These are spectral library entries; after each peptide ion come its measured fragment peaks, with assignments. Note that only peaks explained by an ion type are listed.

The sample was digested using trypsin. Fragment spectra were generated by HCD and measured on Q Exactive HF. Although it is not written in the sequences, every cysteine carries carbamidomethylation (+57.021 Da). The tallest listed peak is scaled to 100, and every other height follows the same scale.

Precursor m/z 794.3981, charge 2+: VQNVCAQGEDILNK
129.102, int 20.8 (y1-H2O)
133.042, int 8.5 (imm(C(cam)))
147.113, int 11.5 (y1)
186.123, int 21.9 (NV-CO internal)
200.140, int 10.9 (a2)
211.108, int 30.2 (b2-NH3)
214.118, int 10.3 (NV internal)
228.134, int 100.0 (b2)
232.075, int 7.2 (CA internal)
243.108, int 17.2 (QN internal)
244.130, int 9.7 (y2-NH3)
261.156, int 35.4 (y2)
302.097, int 8.4 (GED internal)
325.149, int 16.3 (b3-NH3)
342.176, int 47.7 (b3)
360.132, int 16.8 (CAQ internal)
374.239, int 17.8 (y3)
430.154, int 9.1 (QGED internal)
487.319, int 13.3 (y4)
602.352, int 10.7 (y5)
788.414, int 14.1 (y7)
899.450, int 9.5 (y8-NH3)
987.513, int 9.9 (y9)
1147.547, int 13.2 (y10)
Assignment confidence: high, 99%